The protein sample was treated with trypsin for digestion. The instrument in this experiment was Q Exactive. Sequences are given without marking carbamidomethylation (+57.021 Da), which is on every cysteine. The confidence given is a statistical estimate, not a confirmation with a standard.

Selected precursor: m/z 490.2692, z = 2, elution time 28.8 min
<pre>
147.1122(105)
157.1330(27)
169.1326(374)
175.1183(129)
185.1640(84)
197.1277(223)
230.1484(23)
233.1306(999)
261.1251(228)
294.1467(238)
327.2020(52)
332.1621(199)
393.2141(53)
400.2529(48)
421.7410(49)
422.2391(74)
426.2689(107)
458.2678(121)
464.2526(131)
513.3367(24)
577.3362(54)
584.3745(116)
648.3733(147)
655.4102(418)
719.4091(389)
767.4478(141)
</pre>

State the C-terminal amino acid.
K = lysine.

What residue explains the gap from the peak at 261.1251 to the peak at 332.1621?
The difference is 71.0370, which corresponds to alanine (A), residue mass 71.0371.

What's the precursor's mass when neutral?
Computed: 978.524 Da. Method: (m/z − 1.00728) × 2.

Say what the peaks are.
| m/z | ion |
|---|---|
| 147.11 | y_1 +K |
| 294.15 | y_2 +M[+15.9949] |
| 393.21 | y_3 +V |
| 464.25 | y_4 +A |
| 577.34 | y_5 +L |
| 648.37 | y_6 +A |
| 719.41 | y_7 +A |
| 261.13 | b_2 +M[+15.9949]I |
| 332.16 | b_3 +A |
| 230.15 | y_2-CH4SO |
| 400.25 | y_4-CH4SO |
| 513.34 | y_5-CH4SO |
| 584.37 | y_6-CH4SO |
| 655.41 | y_7-CH4SO |
| 197.13 | b_2-CH4SO |
| 233.13 | a_2 |
| 458.27 | p-CH4SO(2+) |
| 327.20 | int(AALA) |

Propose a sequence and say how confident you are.
M[+15.9949]IAALAVM[+15.9949]K (0.99)

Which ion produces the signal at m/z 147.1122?
That peak, m/z 147.1122, is y_1: the last residue (K), charge 1+.

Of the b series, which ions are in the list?
b2 and b3.